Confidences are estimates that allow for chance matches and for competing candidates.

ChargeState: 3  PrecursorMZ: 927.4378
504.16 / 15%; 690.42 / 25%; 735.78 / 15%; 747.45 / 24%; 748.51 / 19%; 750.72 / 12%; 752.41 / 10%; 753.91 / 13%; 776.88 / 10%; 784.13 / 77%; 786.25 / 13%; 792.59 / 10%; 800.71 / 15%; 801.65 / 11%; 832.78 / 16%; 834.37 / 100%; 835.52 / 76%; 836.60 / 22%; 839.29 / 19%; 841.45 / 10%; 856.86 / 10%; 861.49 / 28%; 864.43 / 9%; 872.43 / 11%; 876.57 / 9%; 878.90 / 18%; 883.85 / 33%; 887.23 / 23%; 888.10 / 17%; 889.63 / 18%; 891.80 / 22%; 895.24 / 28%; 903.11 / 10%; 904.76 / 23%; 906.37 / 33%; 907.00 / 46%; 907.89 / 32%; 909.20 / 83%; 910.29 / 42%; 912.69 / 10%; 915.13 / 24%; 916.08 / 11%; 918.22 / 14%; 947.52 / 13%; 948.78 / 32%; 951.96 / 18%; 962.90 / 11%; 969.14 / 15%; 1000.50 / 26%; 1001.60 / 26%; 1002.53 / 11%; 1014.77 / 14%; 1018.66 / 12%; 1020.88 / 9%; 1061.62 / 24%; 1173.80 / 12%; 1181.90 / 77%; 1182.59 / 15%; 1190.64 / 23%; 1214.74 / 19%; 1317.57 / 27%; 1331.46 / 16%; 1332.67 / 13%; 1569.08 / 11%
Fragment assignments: 864.43: y7, 784.13: y13++, 834.37: y14++ +T, 906.37: y16++ +SG, 962.90: y17++ +L, 1190.64: y21++, 1214.74: b12, 1061.62: y9-H2O, 839.29: b8-NH3
Plausible peptides:
- ETGLPETQLSGTPDTC(pam)QSEFLNDVK (0.30)
- another sequence or form (0.70)

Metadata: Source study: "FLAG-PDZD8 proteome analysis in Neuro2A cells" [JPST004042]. Sample: Mus musculus. The protein sample was treated with trypsin for digestion. The instrument in this experiment was LTQ Orbitrap. Fragments were measured at unit resolution, so match them within 0.5 m/z.